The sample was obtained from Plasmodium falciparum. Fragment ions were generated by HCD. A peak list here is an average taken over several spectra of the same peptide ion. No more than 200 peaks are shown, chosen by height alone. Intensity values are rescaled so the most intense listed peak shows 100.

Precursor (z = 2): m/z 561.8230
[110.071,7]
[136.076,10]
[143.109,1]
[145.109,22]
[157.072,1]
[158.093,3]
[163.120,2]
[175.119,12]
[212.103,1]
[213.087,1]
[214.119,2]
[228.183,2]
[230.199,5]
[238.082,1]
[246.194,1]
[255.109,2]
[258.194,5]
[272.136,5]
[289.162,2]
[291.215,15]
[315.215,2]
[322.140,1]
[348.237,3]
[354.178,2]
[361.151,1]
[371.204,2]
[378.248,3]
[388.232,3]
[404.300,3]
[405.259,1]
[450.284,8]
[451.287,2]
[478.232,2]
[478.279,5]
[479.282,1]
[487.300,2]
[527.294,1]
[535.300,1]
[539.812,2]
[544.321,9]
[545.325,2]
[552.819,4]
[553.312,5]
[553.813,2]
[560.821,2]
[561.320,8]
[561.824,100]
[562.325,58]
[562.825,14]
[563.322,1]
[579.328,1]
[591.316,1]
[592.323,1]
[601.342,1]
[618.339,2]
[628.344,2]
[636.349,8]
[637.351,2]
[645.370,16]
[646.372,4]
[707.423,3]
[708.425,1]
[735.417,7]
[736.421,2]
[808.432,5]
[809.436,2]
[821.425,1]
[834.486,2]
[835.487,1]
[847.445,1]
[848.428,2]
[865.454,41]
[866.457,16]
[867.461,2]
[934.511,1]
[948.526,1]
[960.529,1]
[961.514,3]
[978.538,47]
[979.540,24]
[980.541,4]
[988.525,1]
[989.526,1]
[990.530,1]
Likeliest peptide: [iTRAQ4plex]-LGYTGVVNR, confident, 99%
Mods: an iTRAQ 4-plex tag on the N-terminus | Chemical formula: C47[13C]3H83N14[15N]O14 | Bond coverage: 8 of 8
Assigned peaks:
- y1, 175.119
- y2, 289.162
- y3, 388.232
- y4, 487.300
- y5, 544.321
- y6, 645.370
- y7, 808.432
- y8, 865.454
- b1, 258.194
- b2, 315.215
- b3, 478.279
- b4, 579.328
- b5, 636.349
- b6, 735.417
- b7, 834.486
- b8, 948.526
- y1-NH3, 158.093
- y2-NH3, 272.136
- y3-NH3, 371.204
- y5-NH3, 527.294
- y6-NH3, 628.344
- y8-H2O, 847.445
- y8-NH3, 848.428
- b5-H2O, 618.339
- a1, 230.199
- a3, 450.284
- a6, 707.423
- parent-H2O++, 552.819
- parent-NH3++, 553.312
- parent++, 561.824
- VN internal, 214.119
- GYT internal, 322.140
- imm. Y, 136.076
- intact tag, 145.109
- a3 isotope, 451.287
- b3 isotope, 479.282
- y5 isotope, 545.325
- parent-NH3++ isotope, 553.813
- parent++ isotope, 562.325
- parent++ 2nd isotope, 562.825
- parent++ 3rd isotope, 563.322
- b5 isotope, 637.351
- y6 isotope, 646.372
- a6 isotope, 708.425
- b6 isotope, 736.421
- y7 isotope, 809.436
- b7 isotope, 835.487
- y8 isotope, 866.457
- y8 2nd isotope, 867.461